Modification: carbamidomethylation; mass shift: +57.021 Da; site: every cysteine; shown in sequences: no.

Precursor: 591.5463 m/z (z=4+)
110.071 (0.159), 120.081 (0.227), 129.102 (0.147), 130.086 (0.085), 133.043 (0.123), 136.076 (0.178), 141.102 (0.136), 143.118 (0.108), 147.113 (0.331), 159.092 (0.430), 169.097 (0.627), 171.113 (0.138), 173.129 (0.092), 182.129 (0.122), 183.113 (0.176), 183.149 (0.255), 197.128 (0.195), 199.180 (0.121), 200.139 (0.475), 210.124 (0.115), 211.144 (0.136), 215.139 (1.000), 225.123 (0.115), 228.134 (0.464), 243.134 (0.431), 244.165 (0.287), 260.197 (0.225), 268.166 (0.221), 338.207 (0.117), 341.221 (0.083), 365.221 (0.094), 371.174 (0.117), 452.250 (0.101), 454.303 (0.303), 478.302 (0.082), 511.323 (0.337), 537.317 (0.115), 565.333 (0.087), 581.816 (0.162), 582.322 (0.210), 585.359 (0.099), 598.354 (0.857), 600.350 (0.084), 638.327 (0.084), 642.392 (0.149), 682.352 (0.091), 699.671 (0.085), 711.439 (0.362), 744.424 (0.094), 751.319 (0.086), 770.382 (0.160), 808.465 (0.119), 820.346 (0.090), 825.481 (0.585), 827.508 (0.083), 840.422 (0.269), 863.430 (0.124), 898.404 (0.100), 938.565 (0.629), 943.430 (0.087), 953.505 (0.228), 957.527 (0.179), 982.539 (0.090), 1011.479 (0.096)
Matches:
- PAVPLCWSEGHFTHGNDVVLK, secure, 99%
Mods: only the fixed ones | Matched intensity: 26% | From protein: V-set and immunoglobulin domain containing 8 (VSIG8, A0AAA9T246) | Species: Bos taurus
Peak annotations:
| m/z | ion |
|---|---|
| 147.113 | y1 |
| 260.197 | y2 |
| 744.424 | y7 |
| 982.539 | y9 |
| 770.382 | y14^2 |
| 863.430 | y15^2 |
| 943.430 | y16^2 |
| 169.097 | b2 |
| 268.166 | b3 |
| 365.221 | b4 |
| 478.302 | b5 |
| 638.327 | b6 |
| 129.102 | y1-H2O |
| 130.086 | y1-NH3 |
| 141.102 | a2 |
| 371.174 | internal PLC |
| 110.071 | Imm-H |
| 120.081 | Imm-F |
| 133.043 | Imm-C(cam) |
| 159.092 | Imm-W |

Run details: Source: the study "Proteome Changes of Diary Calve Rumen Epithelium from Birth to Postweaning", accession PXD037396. Organism of origin: Bos taurus. Protease: trypsin. Instrument: Q Exactive HF (fragmentation by HCD).